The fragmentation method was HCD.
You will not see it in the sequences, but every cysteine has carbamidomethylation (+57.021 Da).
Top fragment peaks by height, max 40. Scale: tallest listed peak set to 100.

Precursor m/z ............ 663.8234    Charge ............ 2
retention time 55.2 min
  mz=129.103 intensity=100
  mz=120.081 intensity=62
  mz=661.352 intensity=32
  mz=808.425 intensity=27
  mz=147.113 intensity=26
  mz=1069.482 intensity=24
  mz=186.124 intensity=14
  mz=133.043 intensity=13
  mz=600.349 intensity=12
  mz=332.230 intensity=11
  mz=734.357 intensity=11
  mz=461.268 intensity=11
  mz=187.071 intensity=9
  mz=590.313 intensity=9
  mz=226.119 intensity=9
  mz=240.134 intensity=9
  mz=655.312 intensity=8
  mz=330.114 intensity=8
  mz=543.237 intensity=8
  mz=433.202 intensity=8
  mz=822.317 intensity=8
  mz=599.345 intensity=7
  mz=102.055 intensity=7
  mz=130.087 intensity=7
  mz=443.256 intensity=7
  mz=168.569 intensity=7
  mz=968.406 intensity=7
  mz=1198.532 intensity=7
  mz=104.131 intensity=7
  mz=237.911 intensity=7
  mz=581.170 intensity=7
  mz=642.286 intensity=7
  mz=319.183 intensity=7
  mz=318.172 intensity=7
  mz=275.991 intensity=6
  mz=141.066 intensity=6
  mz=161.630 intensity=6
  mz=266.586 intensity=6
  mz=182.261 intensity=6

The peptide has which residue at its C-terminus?
Lysine, K.

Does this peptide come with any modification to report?
No modification to report.

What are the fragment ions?
102.055 E immonium, 120.081 F immonium, 129.103 y1-H2O, 130.087 y1-NH3, 133.043 C(cam) immonium, 147.113 y1, 186.124 int. GK, 187.071 int. EG, 240.134 b2-H2O, 332.230 y3, 443.256 y4-H2O, 461.268 y4, 590.313 y5, 655.312 precursor-NH3 2+, 661.352 y6, 808.425 y7, 1069.482 y9, 1198.532 y10

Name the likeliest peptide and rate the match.
KETCFAEEGKK (99%)

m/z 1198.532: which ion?
mz=1198.532; ion=y10; description=the last 10 residues (ETCFAEEGKK), charge 1+

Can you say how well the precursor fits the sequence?
Error in ppm: +2.8 (calculated m/z 663.8216).

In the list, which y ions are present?
y1, y3, y4, y5, y6, y7, y9 and y10.